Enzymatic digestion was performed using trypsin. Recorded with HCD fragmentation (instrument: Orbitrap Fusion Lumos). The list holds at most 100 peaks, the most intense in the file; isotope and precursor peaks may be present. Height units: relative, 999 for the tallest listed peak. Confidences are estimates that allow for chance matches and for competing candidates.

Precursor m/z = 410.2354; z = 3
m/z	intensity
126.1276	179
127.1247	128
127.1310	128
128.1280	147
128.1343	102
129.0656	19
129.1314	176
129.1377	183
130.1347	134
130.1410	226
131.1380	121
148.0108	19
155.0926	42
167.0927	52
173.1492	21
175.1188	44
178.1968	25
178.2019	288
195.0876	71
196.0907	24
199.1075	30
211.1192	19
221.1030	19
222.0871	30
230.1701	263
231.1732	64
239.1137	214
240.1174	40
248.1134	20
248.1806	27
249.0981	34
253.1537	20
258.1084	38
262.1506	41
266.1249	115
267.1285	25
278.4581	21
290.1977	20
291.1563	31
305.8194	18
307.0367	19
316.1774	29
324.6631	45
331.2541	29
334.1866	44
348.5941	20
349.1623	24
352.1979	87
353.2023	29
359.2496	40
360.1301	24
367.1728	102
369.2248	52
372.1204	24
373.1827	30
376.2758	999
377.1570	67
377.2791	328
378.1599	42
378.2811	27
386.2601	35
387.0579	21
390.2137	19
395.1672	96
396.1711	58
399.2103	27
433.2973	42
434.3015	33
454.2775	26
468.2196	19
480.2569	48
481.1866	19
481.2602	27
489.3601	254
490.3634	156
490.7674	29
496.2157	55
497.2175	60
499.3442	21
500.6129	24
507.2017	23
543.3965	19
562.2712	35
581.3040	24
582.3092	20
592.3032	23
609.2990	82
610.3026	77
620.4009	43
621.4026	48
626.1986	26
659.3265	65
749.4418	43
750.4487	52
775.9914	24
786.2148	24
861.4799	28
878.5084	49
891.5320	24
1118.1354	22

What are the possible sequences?
#1 ITHQEMIK(tmt) | 0.99

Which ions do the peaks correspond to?
126.13 reporter | 127.12 reporter | 127.13 reporter | 128.13 reporter | 128.13 reporter | 129.13 reporter | 129.14 reporter | 130.13 reporter | 130.14 reporter | 131.14 reporter | 230.17 tag ion | 231.17 tag ion 13C | 334.19 b3-H2O+ | 349.16 internal THQ-H2O | 352.20 b3+ | 353.20 b3+ 13C | 359.25 y1-NH3+ | 367.17 internal THQ | 376.28 y1+ | 377.16 internal HQE-H2O | 377.28 y1+ 13C | 378.28 y1+ 13C2 | 395.17 internal HQE | 480.26 b4+ | 481.26 b4+ 13C | 489.36 y2+ | 490.36 y2+ 13C | 496.22 internal THQE | 581.30 a5+ | 609.30 b5+ | 620.40 y3+ | 749.44 y4+

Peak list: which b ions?
b3, b4 and b5.

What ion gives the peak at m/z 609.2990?
m/z 609.2990 represents b5+, namely the first 5 residues (ITHQE), charge 1+.

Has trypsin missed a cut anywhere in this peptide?
No missed sites.